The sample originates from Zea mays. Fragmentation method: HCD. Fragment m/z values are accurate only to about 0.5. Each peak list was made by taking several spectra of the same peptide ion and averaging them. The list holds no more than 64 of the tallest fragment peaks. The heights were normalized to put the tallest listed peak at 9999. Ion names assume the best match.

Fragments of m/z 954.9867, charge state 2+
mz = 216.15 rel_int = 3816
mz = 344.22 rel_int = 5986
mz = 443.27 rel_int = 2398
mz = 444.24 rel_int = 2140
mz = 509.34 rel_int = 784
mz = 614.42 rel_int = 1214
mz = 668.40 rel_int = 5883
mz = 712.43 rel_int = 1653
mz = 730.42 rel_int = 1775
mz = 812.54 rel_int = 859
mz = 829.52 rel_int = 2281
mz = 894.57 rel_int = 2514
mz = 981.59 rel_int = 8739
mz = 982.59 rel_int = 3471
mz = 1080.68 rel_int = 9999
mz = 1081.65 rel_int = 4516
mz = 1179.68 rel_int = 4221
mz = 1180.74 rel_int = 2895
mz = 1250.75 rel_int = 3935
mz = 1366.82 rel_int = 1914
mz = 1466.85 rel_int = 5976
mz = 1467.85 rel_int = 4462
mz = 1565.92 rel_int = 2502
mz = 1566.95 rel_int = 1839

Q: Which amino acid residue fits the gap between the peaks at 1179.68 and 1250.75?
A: The separation is 71.07, consistent with alanine (A) at residue mass 71.04.

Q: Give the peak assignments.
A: 216.15 [b2]; 344.22 [b3]; 443.27 [b4]; 668.40 [y6]; 712.43 [b7-H2O]; 730.42 [b7]; 812.54 [b8-NH3]; 829.52 [b8]; 894.57 [y8]; 981.59 [y9]; 982.59 [y9 13C]; 1080.68 [y10]; 1081.65 [y10 13C]; 1179.68 [y11]; 1180.74 [y11 13C]; 1250.75 [y12]; 1466.85 [y14]; 1467.85 [y14 13C]; 1565.92 [y15]; 1566.95 [y15 13C]

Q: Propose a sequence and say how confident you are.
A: SQQVTDAVVSILGSFDSR
Conf.: 0.99

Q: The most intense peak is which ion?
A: The peak at m/z 1080.68 is y10: the last 10 residues (VSILGSFDSR), charge 1+.

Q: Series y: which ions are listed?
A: y6, y8, y9, y10, y11, y12, y14 and y15.

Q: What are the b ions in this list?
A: b2, b3, b4, b7 and b8.